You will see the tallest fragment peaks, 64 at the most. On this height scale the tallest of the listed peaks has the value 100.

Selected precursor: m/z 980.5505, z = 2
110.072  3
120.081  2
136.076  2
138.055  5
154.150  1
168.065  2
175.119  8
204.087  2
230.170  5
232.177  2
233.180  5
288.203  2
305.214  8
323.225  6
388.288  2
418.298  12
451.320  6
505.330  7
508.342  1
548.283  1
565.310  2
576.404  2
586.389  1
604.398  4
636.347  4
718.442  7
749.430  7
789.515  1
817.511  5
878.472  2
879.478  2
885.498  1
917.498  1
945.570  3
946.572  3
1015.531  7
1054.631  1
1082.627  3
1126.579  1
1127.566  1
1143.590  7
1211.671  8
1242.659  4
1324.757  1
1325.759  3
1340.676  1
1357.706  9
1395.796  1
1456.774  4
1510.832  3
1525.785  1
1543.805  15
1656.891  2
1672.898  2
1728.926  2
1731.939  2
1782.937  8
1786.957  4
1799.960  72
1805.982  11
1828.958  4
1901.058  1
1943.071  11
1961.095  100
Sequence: [TMTpro]-LSVNVQHEIANYLR (confidence 99%)
Molecular formula: C81[13C]7H143N23[15N]2O25
Calculated monoisotopic mass: 1959.0862 Da
Precursor mass error: +0.1 ppm
Explained intensity: 28%
Bond coverage: 12 of 13
Organism: Python bivittatus
Precursor neutral mass: 1959.086 Da
Fragment assignments:
- 110.07: immonium H
- 136.08: immonium Y
- 175.12: y1
- 288.20: y2
- 305.21: intact tag
- 418.30: b1
- 505.33: b2
- 548.28: y4-17
- 565.31: y4
- 576.40: a3
- 586.39: b3-18
- 604.40: b3
- 636.35: y5
- 718.44: b4
- 749.43: y6
- 789.52: a5
- 817.51: b5
- 878.47: y7
- 945.57: b6
- 1015.53: y8
- 1054.63: a7
- 1082.63: b7
- 1143.59: y9
- 1211.67: b8
- 1242.66: y10
- 1324.76: b9
- 1395.80: b10
- 1525.79: y13-17
- 1672.90: b12

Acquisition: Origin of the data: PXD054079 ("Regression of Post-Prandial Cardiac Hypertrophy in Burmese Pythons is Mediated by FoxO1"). Species sampled: Python bivittatus. Conditions of this sample: material: heart ventricle tissue; mixed: pooled feeding timepoints (TMT multiplex). The enzyme used for digestion was trypsin. Spectra from Q Exactive HF-X. The peak lists were processed by MaxQuant, which moves fragments of known charge to their 1+ m/z.